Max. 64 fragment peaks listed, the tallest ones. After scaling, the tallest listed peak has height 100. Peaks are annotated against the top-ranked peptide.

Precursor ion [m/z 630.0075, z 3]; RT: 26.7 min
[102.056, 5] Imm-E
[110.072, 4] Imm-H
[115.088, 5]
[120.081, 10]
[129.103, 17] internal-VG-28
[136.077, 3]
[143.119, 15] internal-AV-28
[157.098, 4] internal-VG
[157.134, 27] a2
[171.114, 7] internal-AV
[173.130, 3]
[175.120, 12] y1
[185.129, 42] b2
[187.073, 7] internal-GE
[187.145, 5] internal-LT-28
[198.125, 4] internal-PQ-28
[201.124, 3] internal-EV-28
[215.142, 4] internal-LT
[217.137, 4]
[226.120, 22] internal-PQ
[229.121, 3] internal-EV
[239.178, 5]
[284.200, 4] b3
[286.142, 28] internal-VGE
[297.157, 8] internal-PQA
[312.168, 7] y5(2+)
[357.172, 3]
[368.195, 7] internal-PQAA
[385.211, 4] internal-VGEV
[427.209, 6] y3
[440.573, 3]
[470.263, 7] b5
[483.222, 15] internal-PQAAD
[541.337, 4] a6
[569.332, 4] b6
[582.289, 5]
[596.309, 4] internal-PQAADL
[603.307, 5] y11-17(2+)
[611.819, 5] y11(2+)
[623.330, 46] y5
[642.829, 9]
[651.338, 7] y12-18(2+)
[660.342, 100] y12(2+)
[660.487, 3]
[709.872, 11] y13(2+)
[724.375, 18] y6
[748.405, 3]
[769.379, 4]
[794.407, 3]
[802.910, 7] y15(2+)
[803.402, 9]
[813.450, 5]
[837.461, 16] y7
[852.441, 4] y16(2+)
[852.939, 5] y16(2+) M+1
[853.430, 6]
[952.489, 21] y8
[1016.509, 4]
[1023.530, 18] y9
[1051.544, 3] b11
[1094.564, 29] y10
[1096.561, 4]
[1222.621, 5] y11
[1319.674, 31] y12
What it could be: {"LAVGEVPQAADLTPVHDR": 0.99}
Theoretical neutral mass: 1886.9850 Da; Mass error: +8.3 ppm; Backbone bonds with an ion: 13 of 17; Precursor neutral mass: 1887.001 Da; Stretches of unproven order: L1-A2, G4-E5, P14-V15, H16-D17

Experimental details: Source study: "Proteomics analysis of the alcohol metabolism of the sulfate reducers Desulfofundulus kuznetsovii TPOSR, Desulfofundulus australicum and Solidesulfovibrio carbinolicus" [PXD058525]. The digesting enzyme was trypsin. How were the spectra acquired? On Orbitrap Exploris 480, using HCD.